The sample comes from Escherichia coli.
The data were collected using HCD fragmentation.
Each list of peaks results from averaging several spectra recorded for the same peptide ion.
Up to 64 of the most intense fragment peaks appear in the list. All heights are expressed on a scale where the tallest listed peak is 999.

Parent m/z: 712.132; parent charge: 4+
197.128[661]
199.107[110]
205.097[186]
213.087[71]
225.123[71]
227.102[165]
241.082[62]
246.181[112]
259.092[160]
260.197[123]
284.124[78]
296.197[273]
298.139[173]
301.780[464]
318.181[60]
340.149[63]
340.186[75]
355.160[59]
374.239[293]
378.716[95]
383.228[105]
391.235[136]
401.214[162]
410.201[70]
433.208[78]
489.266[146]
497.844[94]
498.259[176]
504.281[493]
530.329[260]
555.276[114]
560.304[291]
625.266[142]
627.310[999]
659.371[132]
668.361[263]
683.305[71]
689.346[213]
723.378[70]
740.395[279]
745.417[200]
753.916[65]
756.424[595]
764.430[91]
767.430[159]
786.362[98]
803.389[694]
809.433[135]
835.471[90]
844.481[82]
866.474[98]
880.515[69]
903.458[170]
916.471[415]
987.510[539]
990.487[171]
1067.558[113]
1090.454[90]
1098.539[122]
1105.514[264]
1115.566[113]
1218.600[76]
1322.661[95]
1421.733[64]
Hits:
1) PVVSDGLVLIHTSNGQLQALNEADGAVK, near certain
PTMs: none | Theoretical neutral mass: 2844.4981 Da | Protein match: Outer membrane protein assembly factor BamB (bamB, P77774) | Residues: 155-182 | Protein's organism: Escherichia coli
Matched peaks:
246.181: y2 +VK
374.239: y4 +GA
489.266: y5 +D
560.304: y6 +A
689.346: y7 +E
803.389: y8 +N
916.471: y9 +L
987.510: y10 +A
1115.566: y11 +Q
197.128: b2 +PV
296.197: b3 +V
383.228: b4 +S
498.259: b5 +D
555.276: b6 +G
668.361: b7 +L
767.430: b8 +V
880.515: b9 +L
809.433: b16++
786.362: y8-NH3
1098.539: y11-NH3